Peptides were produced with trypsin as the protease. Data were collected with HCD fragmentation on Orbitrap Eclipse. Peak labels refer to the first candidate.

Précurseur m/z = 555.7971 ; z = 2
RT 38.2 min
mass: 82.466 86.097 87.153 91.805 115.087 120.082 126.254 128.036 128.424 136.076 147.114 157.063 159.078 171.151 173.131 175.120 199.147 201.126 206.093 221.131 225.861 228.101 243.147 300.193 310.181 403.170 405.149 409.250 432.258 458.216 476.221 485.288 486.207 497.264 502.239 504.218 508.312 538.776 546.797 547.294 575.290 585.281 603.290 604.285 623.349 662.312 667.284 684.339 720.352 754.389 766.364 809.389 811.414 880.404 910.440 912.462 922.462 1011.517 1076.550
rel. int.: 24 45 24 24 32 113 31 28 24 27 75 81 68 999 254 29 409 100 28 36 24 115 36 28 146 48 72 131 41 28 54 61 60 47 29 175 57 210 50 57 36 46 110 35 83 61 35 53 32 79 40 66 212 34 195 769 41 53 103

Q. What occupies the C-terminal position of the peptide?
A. That is lysine (K).

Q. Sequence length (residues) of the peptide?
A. Residue count: 10.

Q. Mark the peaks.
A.
ion	m/z
a2	171.151
y8	912.462
b2	199.147
internal VT-28	173.131
y7	811.414
y2	310.181
y3	409.250
b6	603.290
internal VT	201.126
y5	623.349
y6	754.389
y1	147.114
internal TGMD	405.149
internal TG	159.078
precursor-17(2+)	547.294
precursor-18(2+)	546.797
internal GMDV	403.170
y9-18(2+)	497.264
b6-18	585.281
a6	575.290
b3	300.193
imm. Y	136.076

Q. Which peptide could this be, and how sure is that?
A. VVTGMDVVYK (99%)

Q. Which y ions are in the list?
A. y1, y2, y3, y5, y6, y7 and y8.

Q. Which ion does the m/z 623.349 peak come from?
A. Identity of m/z 623.349: y5 - the last 5 residues (DVVYK), charge 1+.

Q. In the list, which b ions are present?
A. b2, b3 and b6.

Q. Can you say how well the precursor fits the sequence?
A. Taking 555.7968 as the calculated m/z, the error equals +0.5 ppm.